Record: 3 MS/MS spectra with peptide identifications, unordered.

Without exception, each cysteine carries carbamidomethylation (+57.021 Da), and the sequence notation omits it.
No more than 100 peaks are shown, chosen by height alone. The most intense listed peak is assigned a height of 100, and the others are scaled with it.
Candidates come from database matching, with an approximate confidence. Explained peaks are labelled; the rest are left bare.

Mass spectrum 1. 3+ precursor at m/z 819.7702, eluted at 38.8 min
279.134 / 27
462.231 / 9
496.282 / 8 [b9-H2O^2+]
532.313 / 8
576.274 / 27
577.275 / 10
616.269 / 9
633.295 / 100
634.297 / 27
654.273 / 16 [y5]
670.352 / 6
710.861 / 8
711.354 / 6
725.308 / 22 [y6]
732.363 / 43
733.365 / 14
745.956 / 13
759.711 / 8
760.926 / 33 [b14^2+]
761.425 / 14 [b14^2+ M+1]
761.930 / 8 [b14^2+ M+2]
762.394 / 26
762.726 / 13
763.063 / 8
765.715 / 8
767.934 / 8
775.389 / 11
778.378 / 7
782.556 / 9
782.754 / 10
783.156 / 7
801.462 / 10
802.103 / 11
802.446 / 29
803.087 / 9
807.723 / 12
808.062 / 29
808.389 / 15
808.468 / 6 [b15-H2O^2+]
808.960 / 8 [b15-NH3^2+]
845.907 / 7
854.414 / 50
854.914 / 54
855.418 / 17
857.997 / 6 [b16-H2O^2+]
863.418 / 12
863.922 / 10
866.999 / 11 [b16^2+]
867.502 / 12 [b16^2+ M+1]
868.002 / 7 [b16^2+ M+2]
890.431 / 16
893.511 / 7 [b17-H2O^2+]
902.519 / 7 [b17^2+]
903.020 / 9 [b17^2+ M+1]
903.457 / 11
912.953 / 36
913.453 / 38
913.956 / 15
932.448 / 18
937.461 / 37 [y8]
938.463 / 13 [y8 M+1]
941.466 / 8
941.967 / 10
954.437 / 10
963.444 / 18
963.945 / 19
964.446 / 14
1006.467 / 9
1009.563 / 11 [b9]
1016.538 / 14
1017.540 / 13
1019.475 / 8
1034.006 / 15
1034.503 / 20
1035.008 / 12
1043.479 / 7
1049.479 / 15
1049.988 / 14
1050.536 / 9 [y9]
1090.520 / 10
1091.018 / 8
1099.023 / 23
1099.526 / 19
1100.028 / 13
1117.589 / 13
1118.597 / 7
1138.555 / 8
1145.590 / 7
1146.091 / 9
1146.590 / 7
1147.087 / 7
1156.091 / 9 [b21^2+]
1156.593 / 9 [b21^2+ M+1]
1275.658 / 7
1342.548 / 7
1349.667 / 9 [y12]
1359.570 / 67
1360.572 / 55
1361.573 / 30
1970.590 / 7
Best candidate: VRDPLEVTVVGQNIIVADDNYK (90%)
Mods: none; Chemical formula: C108H177N29O36; Precursor mass error: -0.9 ppm; Backbone bonds with an ion: 7 of 21

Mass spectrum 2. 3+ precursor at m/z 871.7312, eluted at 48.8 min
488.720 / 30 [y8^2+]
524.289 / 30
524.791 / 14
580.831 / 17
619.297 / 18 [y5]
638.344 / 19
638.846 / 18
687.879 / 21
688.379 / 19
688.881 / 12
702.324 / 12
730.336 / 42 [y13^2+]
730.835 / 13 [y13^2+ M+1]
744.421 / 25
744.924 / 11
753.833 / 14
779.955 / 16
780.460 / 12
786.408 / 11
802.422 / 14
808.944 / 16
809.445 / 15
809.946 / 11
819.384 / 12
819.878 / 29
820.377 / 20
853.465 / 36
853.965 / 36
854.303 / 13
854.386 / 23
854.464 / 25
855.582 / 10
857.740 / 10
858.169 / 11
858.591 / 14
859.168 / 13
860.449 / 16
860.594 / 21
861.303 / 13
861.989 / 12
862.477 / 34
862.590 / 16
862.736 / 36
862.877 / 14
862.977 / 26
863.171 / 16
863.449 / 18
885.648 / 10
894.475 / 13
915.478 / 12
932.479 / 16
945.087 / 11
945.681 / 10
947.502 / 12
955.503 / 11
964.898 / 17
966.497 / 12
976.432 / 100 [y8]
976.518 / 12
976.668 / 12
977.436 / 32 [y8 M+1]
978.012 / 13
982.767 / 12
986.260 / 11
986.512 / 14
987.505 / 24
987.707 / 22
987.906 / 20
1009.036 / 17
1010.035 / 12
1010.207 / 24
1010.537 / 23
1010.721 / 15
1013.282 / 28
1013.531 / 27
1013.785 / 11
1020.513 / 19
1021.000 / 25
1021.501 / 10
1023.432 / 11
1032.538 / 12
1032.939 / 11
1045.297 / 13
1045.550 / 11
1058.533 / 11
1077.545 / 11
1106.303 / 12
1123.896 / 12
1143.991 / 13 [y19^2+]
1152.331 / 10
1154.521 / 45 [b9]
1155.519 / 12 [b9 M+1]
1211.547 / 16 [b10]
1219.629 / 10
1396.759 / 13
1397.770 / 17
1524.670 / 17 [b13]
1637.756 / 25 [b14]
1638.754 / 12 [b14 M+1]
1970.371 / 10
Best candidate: NVIIEDCYFGPSELPEMGSWNR (90%)
Mods: only the fixed ones; Chemical formula: C115H169N29O37S2; Precursor mass error: +1.6 ppm; Backbone bonds with an ion: 6 of 21

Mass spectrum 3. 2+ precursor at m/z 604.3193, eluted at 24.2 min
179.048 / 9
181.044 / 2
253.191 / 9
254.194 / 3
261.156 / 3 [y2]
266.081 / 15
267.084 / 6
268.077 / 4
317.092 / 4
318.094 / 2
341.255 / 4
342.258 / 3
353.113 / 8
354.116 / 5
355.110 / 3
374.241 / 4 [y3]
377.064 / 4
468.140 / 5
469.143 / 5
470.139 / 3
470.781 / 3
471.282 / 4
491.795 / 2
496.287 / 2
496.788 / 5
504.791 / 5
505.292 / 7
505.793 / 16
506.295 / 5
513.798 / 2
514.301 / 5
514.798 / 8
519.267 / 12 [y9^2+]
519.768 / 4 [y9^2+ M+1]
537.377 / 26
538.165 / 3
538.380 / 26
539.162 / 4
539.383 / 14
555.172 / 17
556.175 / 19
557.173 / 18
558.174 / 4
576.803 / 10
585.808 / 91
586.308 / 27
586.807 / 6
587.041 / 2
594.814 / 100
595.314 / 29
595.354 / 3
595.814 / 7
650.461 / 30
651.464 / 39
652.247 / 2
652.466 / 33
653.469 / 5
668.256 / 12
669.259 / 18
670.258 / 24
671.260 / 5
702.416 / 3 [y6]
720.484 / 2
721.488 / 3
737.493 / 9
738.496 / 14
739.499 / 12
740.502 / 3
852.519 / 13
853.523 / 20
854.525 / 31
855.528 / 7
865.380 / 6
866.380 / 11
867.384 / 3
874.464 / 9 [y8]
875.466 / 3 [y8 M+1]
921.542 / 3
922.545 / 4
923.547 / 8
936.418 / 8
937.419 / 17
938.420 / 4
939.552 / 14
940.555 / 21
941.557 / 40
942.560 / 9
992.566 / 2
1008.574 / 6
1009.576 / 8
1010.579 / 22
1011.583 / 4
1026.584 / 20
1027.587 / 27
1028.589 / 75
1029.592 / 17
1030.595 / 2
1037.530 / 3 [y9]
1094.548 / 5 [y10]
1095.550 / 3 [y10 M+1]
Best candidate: IGYGDNTIINK (90%)
Mods: none; Chemical formula: C53H86N14O18; Precursor mass error: -0.3 ppm; Backbone bonds with an ion: 6 of 10

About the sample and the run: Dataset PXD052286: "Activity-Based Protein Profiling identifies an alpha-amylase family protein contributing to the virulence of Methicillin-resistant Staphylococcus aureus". The biological source of the sample is Staphylococcus aureus. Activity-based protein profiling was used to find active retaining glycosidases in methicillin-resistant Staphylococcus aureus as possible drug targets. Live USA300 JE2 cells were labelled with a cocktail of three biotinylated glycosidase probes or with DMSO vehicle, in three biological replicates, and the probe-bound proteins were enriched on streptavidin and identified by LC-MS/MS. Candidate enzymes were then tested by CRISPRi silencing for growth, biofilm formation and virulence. enzyme=trypsin. The measurements used LTQ Orbitrap as the mass spectrometer and CID for fragmentation.